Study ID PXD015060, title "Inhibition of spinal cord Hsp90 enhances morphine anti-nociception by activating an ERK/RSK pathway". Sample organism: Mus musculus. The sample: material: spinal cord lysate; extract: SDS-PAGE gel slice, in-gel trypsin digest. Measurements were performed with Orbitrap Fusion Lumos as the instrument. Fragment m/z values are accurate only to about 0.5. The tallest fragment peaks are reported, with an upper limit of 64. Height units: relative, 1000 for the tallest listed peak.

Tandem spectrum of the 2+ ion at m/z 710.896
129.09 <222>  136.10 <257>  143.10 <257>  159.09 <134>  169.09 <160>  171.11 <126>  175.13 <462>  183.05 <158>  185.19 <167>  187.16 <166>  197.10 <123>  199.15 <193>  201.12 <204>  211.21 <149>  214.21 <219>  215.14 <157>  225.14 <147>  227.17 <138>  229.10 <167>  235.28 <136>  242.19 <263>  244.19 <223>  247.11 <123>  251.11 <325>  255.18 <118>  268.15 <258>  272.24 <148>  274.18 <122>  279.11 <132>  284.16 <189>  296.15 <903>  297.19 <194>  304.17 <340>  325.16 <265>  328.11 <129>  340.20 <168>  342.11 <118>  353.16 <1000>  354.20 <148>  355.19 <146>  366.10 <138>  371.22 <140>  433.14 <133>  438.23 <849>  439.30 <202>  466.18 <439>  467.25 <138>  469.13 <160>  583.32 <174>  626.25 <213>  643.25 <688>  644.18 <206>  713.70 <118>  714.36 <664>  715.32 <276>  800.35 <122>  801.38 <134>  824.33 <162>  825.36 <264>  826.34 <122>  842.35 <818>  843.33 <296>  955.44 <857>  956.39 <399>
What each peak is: b4 at 353.16, b3 at 296.15, y8 at 955.44, a5 at 438.23, y7 at 842.35, y5 at 643.25, y6 at 714.36, y1 at 175.13, b5 at 466.18, y8 isotope at 956.39, y2 at 304.17, y7 isotope at 843.33, y6 isotope at 715.32, a4 at 325.16, y7-NH3 at 825.36, a3 at 268.15, y5-NH3 at 626.25, y5 isotope at 644.18, b4 isotope at 354.20, b2 at 225.14, b5 isotope at 467.25, y3 at 433.14, b3-NH3 at 279.11, a2 at 197.10, y7-NH3 isotope at 826.34
Possible identities: {"(-nh3)-QLAGILQAPLEER": "99%"}
Modifications: ammonia loss on the N-terminus; Elemental formula: C63H105N17O20; Calculated monoisotopic mass: 1419.7722 Da; Bond coverage: 10 of 12; Protein: Vacuolar protein-sorting-associated protein 36 (Vps36, Q91XD6); Protein's organism: Mus musculus; Measured neutral mass: 1419.777 Da; Residues whose order the peaks leave open: Q1-L2, P9-L10